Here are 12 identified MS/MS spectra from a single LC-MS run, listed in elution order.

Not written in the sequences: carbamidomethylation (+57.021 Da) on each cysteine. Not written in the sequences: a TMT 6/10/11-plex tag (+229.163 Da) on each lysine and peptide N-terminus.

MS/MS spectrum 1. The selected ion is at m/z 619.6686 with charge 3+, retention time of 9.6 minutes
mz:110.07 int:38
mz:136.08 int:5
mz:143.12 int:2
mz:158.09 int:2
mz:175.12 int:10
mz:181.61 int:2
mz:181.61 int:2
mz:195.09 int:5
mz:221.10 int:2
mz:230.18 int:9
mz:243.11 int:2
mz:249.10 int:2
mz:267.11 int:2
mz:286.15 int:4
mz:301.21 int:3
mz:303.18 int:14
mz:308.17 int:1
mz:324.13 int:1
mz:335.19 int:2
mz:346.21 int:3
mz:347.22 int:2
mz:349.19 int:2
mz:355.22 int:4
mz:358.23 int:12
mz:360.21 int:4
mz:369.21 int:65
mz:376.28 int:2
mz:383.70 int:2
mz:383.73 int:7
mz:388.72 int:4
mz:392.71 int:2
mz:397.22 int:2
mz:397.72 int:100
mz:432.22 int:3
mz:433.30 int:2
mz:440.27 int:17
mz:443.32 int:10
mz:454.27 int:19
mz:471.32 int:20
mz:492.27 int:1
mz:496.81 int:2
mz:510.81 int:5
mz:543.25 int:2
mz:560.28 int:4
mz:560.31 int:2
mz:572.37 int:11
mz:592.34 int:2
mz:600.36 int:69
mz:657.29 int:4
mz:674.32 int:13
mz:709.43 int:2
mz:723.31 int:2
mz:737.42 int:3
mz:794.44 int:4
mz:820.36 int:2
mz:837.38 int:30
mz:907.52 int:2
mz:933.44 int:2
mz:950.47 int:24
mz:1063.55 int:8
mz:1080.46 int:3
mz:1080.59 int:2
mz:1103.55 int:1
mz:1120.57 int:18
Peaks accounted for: y(1) +R 175.12; y(2) +Q 303.18; y(3) +E 432.22; y(4) +Q 560.28; y(5) +N 674.32; y(6) +Y 837.38; y(7) +L 950.47; y(8) +L 1063.55; y(9) +G 1120.57; b(2) +AG 358.23; b(3) +I 471.32; b(4) +E 600.36; b(5) +H 737.42; b(5)^2 369.21; b(6) +G 794.44; b(6)^2 397.72; b(7) +L 907.52; b(7)^2 454.27; b(8)^2 +L 510.81; b(9)^2 +Y 592.34; y(1)-NH3 158.09; y(2)-NH3 286.15; y(4)-NH3 543.25; y(5)-NH3 657.29; y(6)-NH3 820.36; y(7)-NH3 933.44; y(9)-NH3 1103.55; b(5)-H2O^2 360.21; b(6)-H2O^2 388.72; a(3) 443.32; a(5) 709.43; internal HG 195.09; internal NQ 243.11; internal EH-H2O 249.10; internal EH 267.11; internal HGL 308.17; internal EHG 324.13; immonium H 110.07; immonium Y 136.08
Putative IDs: {"AGIEHGLLYNQEQR": "very high"}
Calculated monoisotopic mass: 1855.9743 Da; Cleavages seen: 12 of 13; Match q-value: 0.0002

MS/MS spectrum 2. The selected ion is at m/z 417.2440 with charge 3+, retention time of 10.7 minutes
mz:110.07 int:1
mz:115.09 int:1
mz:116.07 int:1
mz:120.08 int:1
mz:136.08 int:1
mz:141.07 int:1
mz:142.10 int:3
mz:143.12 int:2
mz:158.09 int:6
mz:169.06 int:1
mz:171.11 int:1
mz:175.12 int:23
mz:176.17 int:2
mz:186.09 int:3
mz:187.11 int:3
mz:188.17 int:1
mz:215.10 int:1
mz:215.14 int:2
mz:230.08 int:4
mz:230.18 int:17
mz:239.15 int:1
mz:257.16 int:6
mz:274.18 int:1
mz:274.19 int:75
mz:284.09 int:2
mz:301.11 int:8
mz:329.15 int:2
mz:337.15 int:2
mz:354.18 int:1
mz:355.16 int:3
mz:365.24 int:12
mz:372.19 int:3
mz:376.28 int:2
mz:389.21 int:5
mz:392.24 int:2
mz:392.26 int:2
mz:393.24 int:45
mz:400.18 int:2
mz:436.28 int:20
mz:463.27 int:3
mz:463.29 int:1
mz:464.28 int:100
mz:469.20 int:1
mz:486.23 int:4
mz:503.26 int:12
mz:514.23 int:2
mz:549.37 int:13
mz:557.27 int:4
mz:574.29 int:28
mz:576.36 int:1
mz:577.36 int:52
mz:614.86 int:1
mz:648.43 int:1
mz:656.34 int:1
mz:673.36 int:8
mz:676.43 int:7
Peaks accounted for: y(1) +R 175.12; y(2) +V 274.19; y(3) +D 389.21; y(4) +N 503.26; y(5) +A 574.29; y(6) +V 673.36; b(3) +YAI 577.36; b(4) +V 676.43; y(1)-NH3 158.09; y(2)-NH3 257.16; y(3)-NH3 372.19; y(4)-NH3 486.23; y(5)-NH3 557.27; y(6)-NH3 656.34; internal VA-CO 143.12; internal VA 171.11; internal AN 186.09; internal DV-CO 187.11; internal DV 215.10; internal ND 230.08; internal AND 301.11; internal NDV 329.15; internal VAND 400.18; immonium Y 136.08
Putative IDs: {"YAIVANDVR": "very high"}
Calculated monoisotopic mass: 1248.7029 Da; Cleavages seen: 6 of 8; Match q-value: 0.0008

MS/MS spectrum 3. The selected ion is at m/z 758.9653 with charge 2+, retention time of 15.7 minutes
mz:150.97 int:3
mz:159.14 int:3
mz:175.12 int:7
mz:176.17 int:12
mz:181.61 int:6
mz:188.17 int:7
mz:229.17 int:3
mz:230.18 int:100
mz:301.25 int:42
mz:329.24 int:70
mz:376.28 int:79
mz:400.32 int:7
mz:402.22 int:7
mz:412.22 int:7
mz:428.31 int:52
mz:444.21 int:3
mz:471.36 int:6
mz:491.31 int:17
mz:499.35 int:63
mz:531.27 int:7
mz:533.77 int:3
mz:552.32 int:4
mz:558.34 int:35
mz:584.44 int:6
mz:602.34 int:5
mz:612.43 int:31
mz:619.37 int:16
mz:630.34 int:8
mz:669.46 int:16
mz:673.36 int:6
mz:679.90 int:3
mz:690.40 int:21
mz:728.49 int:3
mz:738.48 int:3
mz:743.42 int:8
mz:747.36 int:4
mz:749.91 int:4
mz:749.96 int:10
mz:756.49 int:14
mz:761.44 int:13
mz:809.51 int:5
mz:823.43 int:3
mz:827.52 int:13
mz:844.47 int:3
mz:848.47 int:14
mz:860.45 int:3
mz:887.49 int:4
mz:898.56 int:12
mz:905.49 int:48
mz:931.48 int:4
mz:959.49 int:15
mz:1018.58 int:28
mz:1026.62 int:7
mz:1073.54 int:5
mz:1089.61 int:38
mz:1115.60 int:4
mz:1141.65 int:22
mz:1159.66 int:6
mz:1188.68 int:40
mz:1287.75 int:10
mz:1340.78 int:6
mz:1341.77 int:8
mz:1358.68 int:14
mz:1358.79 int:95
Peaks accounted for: y(1) +K 376.28; y(2) +D 491.31; y(3) +Q 619.37; y(4) +A 690.40; y(5) +A 761.44; y(6) +S 848.47; y(7) +G 905.49; y(8) +L 1018.58; y(9) +A 1089.61; y(10) +V 1188.68; b(1) +V 329.24; b(2) +V 428.31; b(3) +A 499.35; b(4) +L 612.43; b(5) +G 669.46; b(6) +S 756.49; b(7) +A 827.52; b(8) +A 898.56; b(9) +Q 1026.62; b(10) +D 1141.65; y(3)-NH3 602.34; y(5)-H2O 743.42; y(7)-H2O 887.49; b(6)-H2O 738.48; b(7)-H2O 809.51; a(1) 301.25; a(2) 400.32; a(3) 471.36; a(4) 584.44; a(6) 728.49; p-H2O^2 749.96
Putative IDs: {"VVALGSAAQDK": "very high"}
Calculated monoisotopic mass: 1515.9026 Da; Cleavages seen: 10 of 10; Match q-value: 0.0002

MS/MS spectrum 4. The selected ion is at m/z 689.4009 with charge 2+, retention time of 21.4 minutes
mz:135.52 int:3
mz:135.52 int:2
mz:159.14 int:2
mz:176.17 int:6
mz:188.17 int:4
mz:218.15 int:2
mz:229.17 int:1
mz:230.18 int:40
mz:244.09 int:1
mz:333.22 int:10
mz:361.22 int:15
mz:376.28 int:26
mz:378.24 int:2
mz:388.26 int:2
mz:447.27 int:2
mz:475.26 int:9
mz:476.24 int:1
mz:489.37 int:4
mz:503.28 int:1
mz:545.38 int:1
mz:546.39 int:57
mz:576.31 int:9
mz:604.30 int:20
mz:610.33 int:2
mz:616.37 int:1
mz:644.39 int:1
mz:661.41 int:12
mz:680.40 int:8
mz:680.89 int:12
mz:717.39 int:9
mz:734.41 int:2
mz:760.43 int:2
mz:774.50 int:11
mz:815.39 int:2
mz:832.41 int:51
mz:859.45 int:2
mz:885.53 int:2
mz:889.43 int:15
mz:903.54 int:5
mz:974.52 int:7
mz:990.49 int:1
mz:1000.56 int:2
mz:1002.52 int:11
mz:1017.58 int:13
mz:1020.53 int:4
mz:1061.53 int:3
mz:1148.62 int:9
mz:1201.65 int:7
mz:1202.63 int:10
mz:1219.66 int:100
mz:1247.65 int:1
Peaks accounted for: y(1) +K 376.28; y(2) +I 489.37; y(3) +G 546.39; y(4) +D 661.41; y(5) +L 774.50; y(6) +E 903.54; y(7) +N 1017.58; b(1) +M 361.22; b(2) +N 475.26; b(3) +E 604.30; b(4) +L 717.39; b(5) +D 832.41; b(6) +G 889.43; b(7) +I 1002.52; y(4)-NH3 644.39; y(6)-H2O 885.53; y(7)-NH3 1000.56; b(5)-NH3 815.39; a(1) 333.22; a(2) 447.27; a(3) 576.31; a(7) 974.52; p-H2O^2 680.40; p-NH3^2 680.89; internal NE 244.09
Putative IDs: {"MNELDGIK": "very high"}
Calculated monoisotopic mass: 1376.7739 Da; Cleavages seen: 7 of 7; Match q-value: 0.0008

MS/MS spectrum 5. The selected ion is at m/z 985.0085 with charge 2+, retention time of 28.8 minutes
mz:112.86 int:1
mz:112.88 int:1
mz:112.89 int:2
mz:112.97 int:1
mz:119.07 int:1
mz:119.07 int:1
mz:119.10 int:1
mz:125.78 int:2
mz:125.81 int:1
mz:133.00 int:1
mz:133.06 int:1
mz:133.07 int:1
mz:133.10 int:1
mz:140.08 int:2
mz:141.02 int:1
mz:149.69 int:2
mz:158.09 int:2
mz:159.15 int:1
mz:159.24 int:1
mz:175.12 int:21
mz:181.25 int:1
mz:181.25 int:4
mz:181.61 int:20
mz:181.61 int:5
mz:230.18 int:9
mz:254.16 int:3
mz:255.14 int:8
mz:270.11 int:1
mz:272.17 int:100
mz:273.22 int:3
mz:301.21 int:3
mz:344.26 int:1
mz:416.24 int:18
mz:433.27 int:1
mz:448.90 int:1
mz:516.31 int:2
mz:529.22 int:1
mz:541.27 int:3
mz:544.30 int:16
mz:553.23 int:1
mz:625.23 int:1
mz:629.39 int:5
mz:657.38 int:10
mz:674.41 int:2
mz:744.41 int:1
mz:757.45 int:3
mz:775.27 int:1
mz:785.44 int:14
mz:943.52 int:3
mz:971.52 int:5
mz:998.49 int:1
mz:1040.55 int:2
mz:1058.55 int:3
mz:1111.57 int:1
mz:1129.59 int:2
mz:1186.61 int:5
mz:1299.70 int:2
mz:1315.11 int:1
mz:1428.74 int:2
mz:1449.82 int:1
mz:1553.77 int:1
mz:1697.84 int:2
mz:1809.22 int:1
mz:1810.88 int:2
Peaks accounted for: y(1) +R 175.12; y(2) +P 272.17; y(5) +PGD 541.27; y(10) 998.49; y(14) 1553.77; b(1) +A 301.21; b(2) +D 416.24; b(3) +Q 544.30; b(4) +I 657.38; b(5) +Q 785.44; b(6) +W 971.52; b(7) +S 1058.55; b(8) +A 1129.59; b(9) +G 1186.61; b(10) +I 1299.70; b(11) +E 1428.74; b(14) +PGD 1697.84; y(1)-NH3 158.09; y(2)-H2O 254.16; y(2)-NH3 255.14; b(7)-H2O 1040.55; b(8)-H2O 1111.57; a(1) 273.22; a(3) 516.31; a(4) 629.39; a(5) 757.45; a(6) 943.52; internal PGD 270.11
Putative IDs: {"ADQIQWSAGIEPGDPR": "very high"}
Calculated monoisotopic mass: 1967.9904 Da; Cleavages seen: 13 of 15; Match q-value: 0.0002

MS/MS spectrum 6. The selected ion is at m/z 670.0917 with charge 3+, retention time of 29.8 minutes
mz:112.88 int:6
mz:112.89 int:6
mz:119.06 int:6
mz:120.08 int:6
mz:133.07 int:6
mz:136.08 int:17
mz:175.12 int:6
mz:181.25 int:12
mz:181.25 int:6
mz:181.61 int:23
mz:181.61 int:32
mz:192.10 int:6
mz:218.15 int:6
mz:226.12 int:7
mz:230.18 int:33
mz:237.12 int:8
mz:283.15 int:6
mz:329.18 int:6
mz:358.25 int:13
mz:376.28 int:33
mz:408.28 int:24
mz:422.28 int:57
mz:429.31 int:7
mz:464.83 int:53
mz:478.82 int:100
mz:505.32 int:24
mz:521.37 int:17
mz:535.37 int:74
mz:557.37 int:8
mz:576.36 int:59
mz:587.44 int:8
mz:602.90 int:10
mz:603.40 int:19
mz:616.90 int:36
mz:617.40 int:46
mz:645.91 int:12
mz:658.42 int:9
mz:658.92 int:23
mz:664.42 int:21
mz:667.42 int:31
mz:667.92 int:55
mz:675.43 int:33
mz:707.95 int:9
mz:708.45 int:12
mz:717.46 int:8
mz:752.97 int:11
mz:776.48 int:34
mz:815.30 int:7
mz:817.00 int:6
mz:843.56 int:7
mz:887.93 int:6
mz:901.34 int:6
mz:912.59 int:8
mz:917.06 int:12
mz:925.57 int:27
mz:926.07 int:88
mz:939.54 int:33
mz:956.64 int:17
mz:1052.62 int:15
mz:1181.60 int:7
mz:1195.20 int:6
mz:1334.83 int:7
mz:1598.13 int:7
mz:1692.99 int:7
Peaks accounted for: y(1) +K 376.28; y(2) +E 505.32; y(3) +A 576.36; y(4) +V 675.43; y(5) +T 776.48; y(6) +Y 939.54; y(7) +L 1052.62; b(1) +K 587.44; b(2)^2 +Q 358.25; b(3) +Q 843.56; b(3)^2 422.28; b(4) +L 956.64; b(4)^2 478.82; b(5)^2 +L 535.37; b(6)^2 +Y 616.90; b(7)^2 +T 667.42; b(10)^2 +VAE 817.00; b(7)-H2O^2 658.42; b(7)-NH3^2 658.92; b(8)-H2O^2 707.95; b(8)-NH3^2 708.45; p-NH3^3 664.42; immonium Y 136.08; b(6)^2 M+1 617.40
Putative IDs: {"KQQLLYTVAEK": "very high"}
Calculated monoisotopic mass: 2007.2337 Da; Cleavages seen: 10 of 10; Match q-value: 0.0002

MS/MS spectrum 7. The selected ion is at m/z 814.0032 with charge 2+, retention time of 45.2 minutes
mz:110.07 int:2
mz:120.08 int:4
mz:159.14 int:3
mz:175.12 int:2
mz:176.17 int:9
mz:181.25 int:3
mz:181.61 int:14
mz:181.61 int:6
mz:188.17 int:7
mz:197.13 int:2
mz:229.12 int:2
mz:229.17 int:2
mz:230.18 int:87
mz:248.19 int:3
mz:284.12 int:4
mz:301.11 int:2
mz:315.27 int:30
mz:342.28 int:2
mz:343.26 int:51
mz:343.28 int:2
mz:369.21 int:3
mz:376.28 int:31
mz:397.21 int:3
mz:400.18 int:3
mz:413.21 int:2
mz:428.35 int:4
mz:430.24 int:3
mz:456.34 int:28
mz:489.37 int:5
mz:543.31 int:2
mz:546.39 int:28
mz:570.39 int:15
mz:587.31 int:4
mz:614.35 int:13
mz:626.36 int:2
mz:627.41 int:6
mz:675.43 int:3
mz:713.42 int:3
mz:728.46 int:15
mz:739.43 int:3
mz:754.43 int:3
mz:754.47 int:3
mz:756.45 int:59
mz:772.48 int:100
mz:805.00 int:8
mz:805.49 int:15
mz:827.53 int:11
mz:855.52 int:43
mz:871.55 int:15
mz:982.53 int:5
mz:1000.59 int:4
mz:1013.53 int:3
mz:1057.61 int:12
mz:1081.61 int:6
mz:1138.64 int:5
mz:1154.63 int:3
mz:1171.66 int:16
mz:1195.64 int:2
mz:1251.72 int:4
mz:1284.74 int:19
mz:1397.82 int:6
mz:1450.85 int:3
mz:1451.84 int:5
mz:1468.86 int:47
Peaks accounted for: y(1) +K 376.28; y(2) +L 489.37; y(3) +G 546.39; y(4) +E 675.43; y(5) +P 772.48; y(6) +V 871.55; y(7) +E 1000.59; y(8) +G 1057.61; y(9) +N 1171.66; y(10) +I 1284.74; b(1) +I 343.26; b(2) +I 456.34; b(3) +N 570.39; b(4) +G 627.41; b(5) +E 756.45; b(6) +V 855.52; b(8) +PE 1081.61; b(9) +G 1138.64; b(10) +L 1251.72; y(5)-H2O 754.47; y(9)-NH3 1154.63; b(5)-NH3 739.43; a(1) 315.27; a(2) 428.35; a(5) 728.46; a(6) 827.53; p-H2O^2 805.00; p-NH3^2 805.49; internal VP 197.13; internal EV 229.12; internal NGE 301.11; internal NGEV 400.18
Putative IDs: {"IINGEVPEGLK": "very high"}
Calculated monoisotopic mass: 1625.9758 Da; Cleavages seen: 10 of 10; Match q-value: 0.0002

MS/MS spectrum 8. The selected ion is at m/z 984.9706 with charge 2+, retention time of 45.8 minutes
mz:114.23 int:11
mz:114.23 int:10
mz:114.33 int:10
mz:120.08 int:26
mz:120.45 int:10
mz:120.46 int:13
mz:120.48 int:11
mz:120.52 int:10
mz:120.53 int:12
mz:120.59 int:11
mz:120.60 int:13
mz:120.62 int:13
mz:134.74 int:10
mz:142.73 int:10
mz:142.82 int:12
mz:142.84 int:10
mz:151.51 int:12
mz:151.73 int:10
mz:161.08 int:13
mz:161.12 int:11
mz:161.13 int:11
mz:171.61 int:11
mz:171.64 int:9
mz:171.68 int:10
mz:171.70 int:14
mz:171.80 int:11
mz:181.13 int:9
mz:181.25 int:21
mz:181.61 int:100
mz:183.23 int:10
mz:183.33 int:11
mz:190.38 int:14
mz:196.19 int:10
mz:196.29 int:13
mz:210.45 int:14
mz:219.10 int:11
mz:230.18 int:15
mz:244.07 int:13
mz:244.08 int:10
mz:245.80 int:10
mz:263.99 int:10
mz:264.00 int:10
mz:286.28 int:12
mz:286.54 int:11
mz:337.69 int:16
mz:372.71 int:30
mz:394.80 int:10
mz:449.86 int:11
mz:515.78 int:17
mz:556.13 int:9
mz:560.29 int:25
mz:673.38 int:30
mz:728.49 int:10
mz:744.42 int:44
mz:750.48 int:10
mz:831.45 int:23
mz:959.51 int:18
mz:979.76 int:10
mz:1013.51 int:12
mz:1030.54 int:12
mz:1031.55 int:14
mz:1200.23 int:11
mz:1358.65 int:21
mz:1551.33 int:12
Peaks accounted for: y(2) +AE 219.10; b(3) +SQD 560.29; b(4) +L 673.38; b(5) +A 744.42; b(6) +S 831.45; b(7) +Q 959.51; b(8) +A 1030.54; b(8)-NH3 1013.51; b(11)-NH3 1358.65; immonium F 120.08; b(8) M+1 1031.55
Putative IDs: {"SQDLASQAEESFVEAE": "high"}
Calculated monoisotopic mass: 1967.9163 Da; Cleavages seen: 7 of 15; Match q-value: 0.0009

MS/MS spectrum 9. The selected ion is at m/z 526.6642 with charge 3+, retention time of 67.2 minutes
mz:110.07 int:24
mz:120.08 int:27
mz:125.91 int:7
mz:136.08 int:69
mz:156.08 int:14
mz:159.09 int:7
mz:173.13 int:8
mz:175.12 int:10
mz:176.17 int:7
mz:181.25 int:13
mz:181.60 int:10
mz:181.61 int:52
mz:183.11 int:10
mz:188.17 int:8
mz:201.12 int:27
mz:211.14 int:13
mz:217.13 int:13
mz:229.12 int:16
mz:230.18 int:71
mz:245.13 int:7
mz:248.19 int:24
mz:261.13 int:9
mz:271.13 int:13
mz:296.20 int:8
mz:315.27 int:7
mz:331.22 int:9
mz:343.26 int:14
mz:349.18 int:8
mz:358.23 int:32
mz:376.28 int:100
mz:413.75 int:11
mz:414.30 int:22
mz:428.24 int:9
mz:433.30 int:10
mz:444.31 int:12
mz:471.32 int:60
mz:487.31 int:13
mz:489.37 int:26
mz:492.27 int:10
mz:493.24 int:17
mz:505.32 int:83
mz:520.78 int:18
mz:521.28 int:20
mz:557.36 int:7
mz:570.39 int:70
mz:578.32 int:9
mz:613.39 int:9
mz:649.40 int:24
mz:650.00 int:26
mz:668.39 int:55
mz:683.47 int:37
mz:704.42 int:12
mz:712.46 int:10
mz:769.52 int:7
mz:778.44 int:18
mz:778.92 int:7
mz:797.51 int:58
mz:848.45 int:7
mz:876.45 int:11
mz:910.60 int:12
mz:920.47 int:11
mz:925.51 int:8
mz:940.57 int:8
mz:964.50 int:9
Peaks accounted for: y(1) +K 376.28; y(2) +E 505.32; y(3) +Y 668.39; b(1) +Q 358.23; b(2) +I 471.32; b(3) +V 570.39; b(4) +L 683.47; b(5) +N 797.51; b(6) +L 910.60; y(2)-H2O 487.31; a(5) 769.52; immonium Y 136.08
Putative IDs: {"QIVLNLYEK": "very high"}
Calculated monoisotopic mass: 1576.9594 Da; Cleavages seen: 8 of 8; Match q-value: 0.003

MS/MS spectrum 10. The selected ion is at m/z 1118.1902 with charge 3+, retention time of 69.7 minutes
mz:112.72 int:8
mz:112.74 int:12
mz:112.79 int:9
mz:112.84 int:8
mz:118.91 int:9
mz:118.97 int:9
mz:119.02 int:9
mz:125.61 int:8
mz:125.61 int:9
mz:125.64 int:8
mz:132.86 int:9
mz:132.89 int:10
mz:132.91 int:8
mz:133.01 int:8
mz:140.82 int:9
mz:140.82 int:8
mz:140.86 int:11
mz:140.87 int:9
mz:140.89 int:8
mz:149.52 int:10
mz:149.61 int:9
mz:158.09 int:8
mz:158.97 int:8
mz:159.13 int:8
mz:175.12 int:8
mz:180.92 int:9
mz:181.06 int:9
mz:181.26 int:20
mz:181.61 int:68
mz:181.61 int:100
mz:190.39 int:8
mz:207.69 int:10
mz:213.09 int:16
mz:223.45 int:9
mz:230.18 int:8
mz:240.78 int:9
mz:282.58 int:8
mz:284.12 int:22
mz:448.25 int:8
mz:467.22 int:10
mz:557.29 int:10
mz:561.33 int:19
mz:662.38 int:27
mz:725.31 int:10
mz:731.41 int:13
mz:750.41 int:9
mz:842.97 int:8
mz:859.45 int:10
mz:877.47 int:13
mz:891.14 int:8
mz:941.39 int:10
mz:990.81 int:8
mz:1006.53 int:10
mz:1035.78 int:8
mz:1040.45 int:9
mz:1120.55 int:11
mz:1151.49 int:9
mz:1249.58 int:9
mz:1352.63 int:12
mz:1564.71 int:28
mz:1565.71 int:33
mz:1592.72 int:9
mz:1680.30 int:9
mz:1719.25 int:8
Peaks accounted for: y(1) +R 175.12; y(3) +YE 467.22; y(5) +EE 725.31; y(7) +TD 941.39; y(8) +V 1040.45; y(11) +ALQ 1352.63; y(13) +PD 1564.71; b(2) +SM 448.25; b(3) +L 561.33; b(4) +T 662.38; b(6) +SQ 877.47; b(8) +QD 1120.55; b(9) +E 1249.58; b(12) +NDN 1592.72; y(1)-NH3 158.09; y(9)-NH3 1151.49; b(5)-H2O 731.41; b(6)-H2O 859.45; internal PDA 284.12; y(13) M+1 1565.71
Putative IDs: {"SMLTSQQDENDNPVPDALQVTDEEYER": "very high"}
Calculated monoisotopic mass: 3351.5252 Da; Cleavages seen: 14 of 26; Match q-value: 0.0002

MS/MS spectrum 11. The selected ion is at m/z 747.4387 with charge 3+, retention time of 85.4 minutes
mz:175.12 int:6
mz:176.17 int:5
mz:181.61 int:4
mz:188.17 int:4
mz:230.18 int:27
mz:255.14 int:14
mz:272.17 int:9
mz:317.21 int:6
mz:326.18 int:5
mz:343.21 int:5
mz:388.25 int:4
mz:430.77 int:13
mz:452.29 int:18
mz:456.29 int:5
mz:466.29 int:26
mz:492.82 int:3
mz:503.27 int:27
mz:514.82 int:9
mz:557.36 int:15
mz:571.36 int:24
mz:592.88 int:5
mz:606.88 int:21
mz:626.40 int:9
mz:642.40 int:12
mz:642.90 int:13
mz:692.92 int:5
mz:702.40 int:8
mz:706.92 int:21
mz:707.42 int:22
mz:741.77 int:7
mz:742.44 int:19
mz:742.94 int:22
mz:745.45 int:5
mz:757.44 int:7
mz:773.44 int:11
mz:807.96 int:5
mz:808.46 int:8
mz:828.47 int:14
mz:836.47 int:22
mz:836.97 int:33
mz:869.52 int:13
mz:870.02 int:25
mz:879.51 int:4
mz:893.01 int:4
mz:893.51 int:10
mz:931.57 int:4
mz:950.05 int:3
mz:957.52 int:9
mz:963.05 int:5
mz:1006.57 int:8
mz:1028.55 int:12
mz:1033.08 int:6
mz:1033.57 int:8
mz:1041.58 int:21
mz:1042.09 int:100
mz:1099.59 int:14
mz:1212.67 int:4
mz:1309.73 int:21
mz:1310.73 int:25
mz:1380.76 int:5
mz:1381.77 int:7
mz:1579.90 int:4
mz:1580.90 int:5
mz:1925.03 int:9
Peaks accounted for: y(1) +R 175.12; y(2) +P 272.17; y(3) +A 343.21; y(4) +I 456.29; y(6) +GI 626.40; y(7) +M 757.44; y(8) +A 828.47; y(9) +E 957.52; y(10) +A 1028.55; y(11) +A 1099.59; y(12) +L 1212.67; y(13) +P 1309.73; y(14) +A 1380.76; y(15)^2 +K 869.52; b(1) +S 317.21; b(2) +A 388.25; b(3) +D 503.27; b(4)^2 +K 430.77; b(5) +A 931.57; b(5)^2 466.29; b(6)^2 +P 514.82; b(7)^2 +L 571.36; b(8)^2 +A 606.88; b(9)^2 +A 642.40; b(10)^2 +E 706.92; b(11)^2 +A 742.44; b(12)^2 +M 807.96; b(13)^2 +G 836.47; b(14)^2 +I 893.01; b(17)^2 +IAP 1033.57; y(2)-NH3 255.14; y(3)-NH3 326.18; p-NH3^3 741.77; b(9)^2 M+1 642.90; b(10)^2 M+1 707.42; b(11)^2 M+1 742.94; b(12)^2 M+1 808.46; b(13)^2 M+1 836.97; y(15)^2 M+1 870.02; y(13) M+1 1310.73; y(14) M+1 1381.77
Putative IDs: {"SADKAPLAAEAMGIIAPR": "very high"}
Calculated monoisotopic mass: 2239.2764 Da; Cleavages seen: 17 of 17; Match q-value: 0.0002

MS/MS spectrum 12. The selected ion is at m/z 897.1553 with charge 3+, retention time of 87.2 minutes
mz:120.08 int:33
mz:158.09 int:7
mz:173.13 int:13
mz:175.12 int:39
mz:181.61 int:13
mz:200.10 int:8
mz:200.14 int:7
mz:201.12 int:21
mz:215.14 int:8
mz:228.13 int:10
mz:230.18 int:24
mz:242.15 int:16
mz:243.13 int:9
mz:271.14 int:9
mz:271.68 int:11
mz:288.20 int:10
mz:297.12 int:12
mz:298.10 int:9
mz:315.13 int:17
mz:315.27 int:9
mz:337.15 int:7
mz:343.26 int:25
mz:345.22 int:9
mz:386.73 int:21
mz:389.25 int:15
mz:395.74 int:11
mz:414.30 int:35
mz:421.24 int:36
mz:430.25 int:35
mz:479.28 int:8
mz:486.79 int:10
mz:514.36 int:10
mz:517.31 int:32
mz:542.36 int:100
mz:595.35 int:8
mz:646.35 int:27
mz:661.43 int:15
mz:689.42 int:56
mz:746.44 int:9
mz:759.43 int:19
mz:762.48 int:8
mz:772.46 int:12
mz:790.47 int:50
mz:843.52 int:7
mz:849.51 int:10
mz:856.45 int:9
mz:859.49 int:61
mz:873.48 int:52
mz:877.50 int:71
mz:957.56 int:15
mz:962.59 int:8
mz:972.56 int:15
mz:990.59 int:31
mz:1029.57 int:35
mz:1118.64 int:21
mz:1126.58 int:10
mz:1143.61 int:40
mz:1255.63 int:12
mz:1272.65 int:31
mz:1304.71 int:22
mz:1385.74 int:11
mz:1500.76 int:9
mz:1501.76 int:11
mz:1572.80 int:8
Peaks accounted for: y(1) +R 175.12; y(2) +I 288.20; y(3) +T 389.25; y(4) +Q 517.31; y(5) +E 646.35; y(6) +L 759.43; y(7) +N 873.48; y(9) +GV 1029.57; y(10) +N 1143.61; y(11) +E 1272.65; y(12) +L 1385.74; y(13) +D 1500.76; b(4) 689.42; b(5) +T 790.47; b(6) +S 877.50; b(7) +L 990.59; b(8) +Q 1118.64; b(10) +AD 1304.71; y(1)-NH3 158.09; y(7)-NH3 856.45; y(10)-NH3 1126.58; y(11)-NH3 1255.63; b(5)-H2O 772.46; b(6)-H2O 859.49; a(6) 849.51; a(7) 962.59; internal SL-CO 173.13; internal AQ 200.10; internal NL-CO 200.14; internal SL 201.12; internal TI 215.14; internal NL 228.13; internal LQ 242.15; internal LE 243.13; internal NGV 271.14; internal QAD 315.13; immonium F 120.08; y(13) M+1 1501.76
Putative IDs: {"LAQFTSLQADLENGVNLEQTIR": "very high"}
Calculated monoisotopic mass: 2688.4285 Da; Cleavages seen: 17 of 21; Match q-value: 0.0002

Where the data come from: Source organism: Escherichia coli. The study tests how a high-abundance recombinant protein (BSA) interferes with quantification of E. coli host cell proteins in TMT-multiplexed carrier-proteome experiments. It compares MS2 and MS3 (SPS with real-time search) acquisition methods and introduces an interference detection channel to flag co-isolation and co-fragmentation. Sample conditions: strain: DH5-alpha; material: cell lysate digest; medium: LB broth. Digestion was done with trypsin. Tandem mass spectra were obtained on Orbitrap Fusion by means of HCD fragmentation.